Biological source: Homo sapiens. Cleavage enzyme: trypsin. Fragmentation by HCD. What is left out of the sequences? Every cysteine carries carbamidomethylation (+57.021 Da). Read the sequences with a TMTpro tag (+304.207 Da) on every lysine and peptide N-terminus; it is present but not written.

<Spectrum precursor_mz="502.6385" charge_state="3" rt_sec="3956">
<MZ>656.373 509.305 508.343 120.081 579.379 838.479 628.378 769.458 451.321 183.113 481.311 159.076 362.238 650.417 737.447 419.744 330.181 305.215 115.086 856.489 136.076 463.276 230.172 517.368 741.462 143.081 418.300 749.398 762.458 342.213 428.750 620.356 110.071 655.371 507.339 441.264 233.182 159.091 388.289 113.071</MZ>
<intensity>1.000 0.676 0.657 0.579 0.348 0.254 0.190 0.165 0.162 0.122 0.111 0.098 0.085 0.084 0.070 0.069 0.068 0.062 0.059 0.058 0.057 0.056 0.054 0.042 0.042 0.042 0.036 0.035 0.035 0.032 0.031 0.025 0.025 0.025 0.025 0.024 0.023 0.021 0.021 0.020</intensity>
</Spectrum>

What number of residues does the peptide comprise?
Peptide length = 9 residues.

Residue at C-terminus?
K = lysine.

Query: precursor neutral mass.
The expression (m/z − 1.00728) × 3 evaluates to 1504.894 Da.

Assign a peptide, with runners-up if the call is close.
GFFLSAAGK, probability 0.99

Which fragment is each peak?
115.086 → AA-CO internal
120.081 → Imm-F
143.081 → AA internal
159.076 → SA internal
305.215 → intact tag
362.238 → b1
451.321 → y1
481.311 → a2
508.343 → y2
509.305 → b2
579.379 → y3
628.378 → a3
650.417 → y4
656.373 → b3
737.447 → y5
741.462 → a4
769.458 → b4
838.479 → b5-H2O
856.489 → b5